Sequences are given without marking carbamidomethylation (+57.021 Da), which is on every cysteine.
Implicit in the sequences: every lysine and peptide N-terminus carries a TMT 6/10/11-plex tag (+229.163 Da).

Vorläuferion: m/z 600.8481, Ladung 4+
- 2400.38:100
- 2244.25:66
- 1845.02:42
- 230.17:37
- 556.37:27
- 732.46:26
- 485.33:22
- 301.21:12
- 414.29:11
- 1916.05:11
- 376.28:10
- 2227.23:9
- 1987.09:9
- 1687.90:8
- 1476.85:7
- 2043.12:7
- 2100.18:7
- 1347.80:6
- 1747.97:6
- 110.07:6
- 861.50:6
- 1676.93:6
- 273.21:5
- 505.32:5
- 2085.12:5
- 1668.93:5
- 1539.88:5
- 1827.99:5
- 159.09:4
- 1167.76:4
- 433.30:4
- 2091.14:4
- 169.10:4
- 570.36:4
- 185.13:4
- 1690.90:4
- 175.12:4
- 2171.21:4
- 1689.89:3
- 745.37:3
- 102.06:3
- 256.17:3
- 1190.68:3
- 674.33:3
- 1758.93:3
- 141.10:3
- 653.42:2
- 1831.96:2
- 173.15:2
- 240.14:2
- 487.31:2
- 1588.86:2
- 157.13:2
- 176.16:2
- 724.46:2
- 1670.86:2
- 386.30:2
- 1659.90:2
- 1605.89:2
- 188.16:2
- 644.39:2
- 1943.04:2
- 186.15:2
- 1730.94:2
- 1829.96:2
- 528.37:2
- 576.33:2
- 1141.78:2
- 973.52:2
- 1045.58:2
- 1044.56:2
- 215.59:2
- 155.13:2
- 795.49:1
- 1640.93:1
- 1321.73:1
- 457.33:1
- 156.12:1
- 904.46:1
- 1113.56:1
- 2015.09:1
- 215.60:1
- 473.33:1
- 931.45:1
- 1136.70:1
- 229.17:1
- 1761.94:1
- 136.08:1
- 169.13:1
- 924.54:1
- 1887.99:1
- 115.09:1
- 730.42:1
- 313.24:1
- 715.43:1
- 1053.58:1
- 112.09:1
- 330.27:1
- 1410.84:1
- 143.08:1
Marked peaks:
102.06 E immonium
112.09 R-NH3 immonium
115.09 int AA-CO
141.10 int AP-CO
143.08 int AA
157.13 int LA-CO
169.10 int AP
185.13 int LA
230.17 intact tag
240.14 int AAP
256.17 int LAA
273.21 a1
301.21 b1
376.28 y1
386.30 a2
414.29 b2
457.33 a3
485.33 b3
487.31 y2-H2O
505.32 y2
528.37 a4
556.37 b4
644.39 y3-NH3
653.42 b5
715.43 y4-NH3
724.46 b6
730.42 y8-NH3++
732.46 y4
795.49 b7
861.50 y5
924.54 b8
973.52 y6-NH3
1053.58 b9
1347.80 y7
1410.84 b10
1476.85 y8
1539.88 b11
1588.86 y9-NH3
1605.89 y9
1640.93 a12
1659.90 y10-NH3
1668.93 b12
1676.93 y10
1730.94 y11-NH3
1747.97 y11
1827.99 y12-NH3
1845.02 y12
1916.05 y13
1987.09 y14
2100.18 y15
2400.38 precursor
Rank 1: ALAAPAAEEKEEAREK
Confidence in the match: 99%
Alternatives: none
Calculated monoisotopic mass: 2399.3629 Da
Precursor mass error: +0.2 ppm
Matched intensity: 69%
Cleavages seen: 14 of 15
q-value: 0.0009
Organism: Homo sapiens
Precursor neutral mass: 2399.363 Da
Order not shown by the fragments: A13-R14

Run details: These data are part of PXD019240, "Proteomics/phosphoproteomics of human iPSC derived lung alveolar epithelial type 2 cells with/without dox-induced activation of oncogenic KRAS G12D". Species of origin: Homo sapiens. Recorded for this sample: strain: iPSC line with NKX2-1 GFP and SFTPC tdTomato reporters; material: iPSC-derived alveolar epithelial type 2 cells; genotype: doxycycline-inducible KRAS G12D in AAVS1; extract: whole proteome; tmt mix: doxycycline vs vehicle. The digest was prepared with trypsin. Instrument: Q Exactive HF-X. The software merged each recognised isotope cluster into one peak at charge 1.